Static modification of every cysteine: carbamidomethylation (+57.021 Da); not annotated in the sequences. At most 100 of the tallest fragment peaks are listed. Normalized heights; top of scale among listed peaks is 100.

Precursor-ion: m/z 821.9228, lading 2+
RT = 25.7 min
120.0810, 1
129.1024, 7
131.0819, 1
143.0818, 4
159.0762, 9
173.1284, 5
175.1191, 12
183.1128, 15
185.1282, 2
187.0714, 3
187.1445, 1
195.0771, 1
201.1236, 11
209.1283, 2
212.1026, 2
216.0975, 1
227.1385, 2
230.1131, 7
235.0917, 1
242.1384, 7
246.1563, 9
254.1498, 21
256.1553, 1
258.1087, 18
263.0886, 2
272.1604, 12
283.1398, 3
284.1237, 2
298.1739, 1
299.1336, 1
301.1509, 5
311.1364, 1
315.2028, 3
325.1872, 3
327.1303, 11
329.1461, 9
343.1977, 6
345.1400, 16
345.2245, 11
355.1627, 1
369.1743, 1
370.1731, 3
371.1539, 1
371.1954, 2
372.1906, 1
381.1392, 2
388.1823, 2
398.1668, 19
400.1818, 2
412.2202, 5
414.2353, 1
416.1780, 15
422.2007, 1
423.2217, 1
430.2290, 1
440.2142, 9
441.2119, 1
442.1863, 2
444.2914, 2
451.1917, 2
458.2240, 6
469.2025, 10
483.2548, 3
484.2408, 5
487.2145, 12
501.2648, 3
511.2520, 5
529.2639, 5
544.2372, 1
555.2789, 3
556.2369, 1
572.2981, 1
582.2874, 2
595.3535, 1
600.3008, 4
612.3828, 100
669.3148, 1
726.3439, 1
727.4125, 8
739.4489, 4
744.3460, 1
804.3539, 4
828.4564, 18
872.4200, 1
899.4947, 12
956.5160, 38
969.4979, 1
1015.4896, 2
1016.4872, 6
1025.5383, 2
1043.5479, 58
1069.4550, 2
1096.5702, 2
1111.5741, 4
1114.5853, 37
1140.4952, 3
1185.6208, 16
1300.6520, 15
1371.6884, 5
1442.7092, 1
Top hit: ISAADAASGATDPAVVAR
Posterior probability: 0.99
Formula: C68H115N21O26 | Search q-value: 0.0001 | Measured neutral mass: 1641.831 Da | Order taken from the database: I1-S2, P13-A14
Assignments: 131.0819 internal-SA-CO | 143.0818 internal-AA | 159.0762 internal-SA | 173.1284 a2 | 175.1191 y1 | 183.1128 b2-H2O | 187.0714 internal-AD | 201.1236 b2 | 212.1026 internal-SAA-H2O | 216.0975 internal-ASG | 230.1131 internal-SAA | 246.1563 y2 | 254.1498 b3-H2O | 258.1087 internal-AAD | 272.1604 b3 | 284.1237 internal-DPA | 315.2028 a4 | 325.1872 b4-H2O | 329.1461 internal-AADA | 343.1977 b4 | 345.1400 internal-SAAD | 345.2245 y3 | 430.2290 a5 | 440.2142 b5-H2O | 444.2914 y4 | 458.2240 b5 | 501.2648 a6 | 511.2520 b6-H2O | 529.2639 b6 | 582.2874 b7-H2O | 595.3535 y6-NH3 | 600.3008 b7 | 612.3828 y6 | 669.3148 b8-H2O | 726.3439 b9-H2O | 727.4125 y7 | 744.3460 b9 | 828.4564 y8 | 899.4947 y9 | 956.5160 y10 | 1025.5383 y11-H2O | 1043.5479 y11 | 1096.5702 y12-H2O | 1114.5853 y12 | 1185.6208 y13 | 1300.6520 y14 | 1371.6884 y15

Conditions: Species sampled: Myxococcus xanthus DK 1622. Conditions of this sample: strain: DK1622 derivative. Protease: trypsin. Data acquired on Q Exactive.